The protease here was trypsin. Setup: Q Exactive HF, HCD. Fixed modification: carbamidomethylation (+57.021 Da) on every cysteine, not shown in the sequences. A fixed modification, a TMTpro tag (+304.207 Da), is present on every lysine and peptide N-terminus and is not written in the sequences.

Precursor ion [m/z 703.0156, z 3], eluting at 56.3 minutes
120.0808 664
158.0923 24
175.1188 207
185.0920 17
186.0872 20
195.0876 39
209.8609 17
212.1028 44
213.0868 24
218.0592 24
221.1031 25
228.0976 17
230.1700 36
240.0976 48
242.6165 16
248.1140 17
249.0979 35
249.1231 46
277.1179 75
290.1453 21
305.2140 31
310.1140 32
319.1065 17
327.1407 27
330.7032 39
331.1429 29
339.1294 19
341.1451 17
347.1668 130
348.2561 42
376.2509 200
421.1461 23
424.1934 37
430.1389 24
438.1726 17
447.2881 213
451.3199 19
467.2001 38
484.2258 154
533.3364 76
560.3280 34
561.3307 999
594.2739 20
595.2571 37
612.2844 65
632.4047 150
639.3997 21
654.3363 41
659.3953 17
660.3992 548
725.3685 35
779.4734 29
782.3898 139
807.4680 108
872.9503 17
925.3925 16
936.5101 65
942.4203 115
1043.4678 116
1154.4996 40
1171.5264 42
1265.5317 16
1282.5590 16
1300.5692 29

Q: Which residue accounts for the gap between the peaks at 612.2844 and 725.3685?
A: The interval measures 113.0841 and matches leucine or isoleucine (L/I), residue mass 113.0841.

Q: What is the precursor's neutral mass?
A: 2106.025 Da, i.e. (m/z − 1.00728) × 3.

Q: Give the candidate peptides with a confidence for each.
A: AANVFEQTCGLQHGDR
Confidence: secure, 99%
Not ruled out: none in contention

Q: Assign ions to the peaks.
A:
175.1188: y1
290.1453: y2
347.1668: y3
484.2258: y4
242.6165: y4++
612.2844: y5
725.3685: y6
782.3898: y7
942.4203: y8
1043.4678: y9
1171.5264: y10
1300.5692: y11
376.2509: b1
447.2881: b2
561.3307: b3
660.3992: b4
807.4680: b5
936.5101: b6
158.0923: y1-NH3
467.2001: y4-NH3
594.2739: y5-H2O
595.2571: y5-NH3
925.3925: y8-NH3
1154.4996: y10-NH3
1282.5590: y11-H2O
348.2561: a1
533.3364: a3
632.4047: a4
779.4734: a5
186.0872: internal-AN
195.0876: internal-HG
218.0592: internal-CG
249.1231: internal-FE-CO
277.1179: internal-FE
310.1140: internal-HGD
319.1065: internal-TCG
331.1429: internal-CGL
438.1726: internal-QHGD
120.0808: imm F
305.2140: intact tag

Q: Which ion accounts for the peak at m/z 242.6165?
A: m/z: 242.6165 | Ion: y4++ | Description: the last 4 residues (HGDR), charge 2+